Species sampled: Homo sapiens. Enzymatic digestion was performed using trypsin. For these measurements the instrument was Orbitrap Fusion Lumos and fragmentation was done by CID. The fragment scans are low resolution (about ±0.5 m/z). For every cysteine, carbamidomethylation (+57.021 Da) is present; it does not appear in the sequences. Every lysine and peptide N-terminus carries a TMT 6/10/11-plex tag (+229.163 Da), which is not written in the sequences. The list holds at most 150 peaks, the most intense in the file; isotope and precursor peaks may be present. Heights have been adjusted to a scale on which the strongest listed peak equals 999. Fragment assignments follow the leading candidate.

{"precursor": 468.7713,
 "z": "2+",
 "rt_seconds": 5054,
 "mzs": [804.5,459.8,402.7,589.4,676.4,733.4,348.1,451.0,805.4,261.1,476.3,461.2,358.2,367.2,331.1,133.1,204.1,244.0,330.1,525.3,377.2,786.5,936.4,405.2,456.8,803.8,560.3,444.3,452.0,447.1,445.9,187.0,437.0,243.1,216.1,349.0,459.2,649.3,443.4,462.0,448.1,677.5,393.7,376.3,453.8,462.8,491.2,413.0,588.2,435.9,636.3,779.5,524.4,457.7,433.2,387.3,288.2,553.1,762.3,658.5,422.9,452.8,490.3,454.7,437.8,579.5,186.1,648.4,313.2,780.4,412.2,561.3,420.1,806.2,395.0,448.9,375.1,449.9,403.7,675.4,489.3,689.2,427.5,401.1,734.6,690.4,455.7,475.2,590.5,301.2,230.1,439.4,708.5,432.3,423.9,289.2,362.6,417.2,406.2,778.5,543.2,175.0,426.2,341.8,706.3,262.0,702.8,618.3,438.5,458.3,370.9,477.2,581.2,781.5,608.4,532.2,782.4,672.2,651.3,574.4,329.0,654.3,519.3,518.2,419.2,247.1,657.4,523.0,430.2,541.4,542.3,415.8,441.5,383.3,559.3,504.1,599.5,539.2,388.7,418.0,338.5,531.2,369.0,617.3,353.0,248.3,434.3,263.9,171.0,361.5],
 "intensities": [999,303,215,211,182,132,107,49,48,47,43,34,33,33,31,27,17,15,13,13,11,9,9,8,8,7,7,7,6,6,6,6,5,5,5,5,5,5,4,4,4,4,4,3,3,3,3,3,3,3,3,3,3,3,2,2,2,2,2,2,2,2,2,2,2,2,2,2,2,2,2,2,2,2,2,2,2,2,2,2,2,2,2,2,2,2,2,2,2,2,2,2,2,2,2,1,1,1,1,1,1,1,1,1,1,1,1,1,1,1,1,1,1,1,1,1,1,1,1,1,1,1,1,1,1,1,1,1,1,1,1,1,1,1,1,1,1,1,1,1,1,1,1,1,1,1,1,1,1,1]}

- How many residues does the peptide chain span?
  It contains 7 residues.

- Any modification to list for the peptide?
  No, nothing to report.

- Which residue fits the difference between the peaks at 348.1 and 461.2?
  Here the gap is 113.1, a match for leucine or isoleucine (L/I) with its residue mass of 113.1.

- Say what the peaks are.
  m/z 133.1: y1
m/z 261.1: y3
m/z 331.1: y4-NH3
m/z 348.1: y4
m/z 459.8: prec-H2O^2+
m/z 461.2: y5
m/z 462.0: y5 isotope
m/z 476.3: b2
m/z 477.2: b2 isotope
m/z 589.4: b3
m/z 590.5: b3 isotope
m/z 676.4: b4
m/z 677.5: b4 isotope
m/z 733.4: b5
m/z 734.6: b5 isotope
m/z 804.5: b6
m/z 805.4: b6 isotope

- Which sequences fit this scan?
  1) FVLSGAN, probability 99%

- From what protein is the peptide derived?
  Malignant T-cell-amplified sequence 1 (MCTS1, Q9ULC4), residues 104 to 110; the same sequence is also encoded elsewhere (other genes: 1).

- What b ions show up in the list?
  b2, b3, b4, b5 and b6.

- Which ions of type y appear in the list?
  y1, y3, y4 and y5.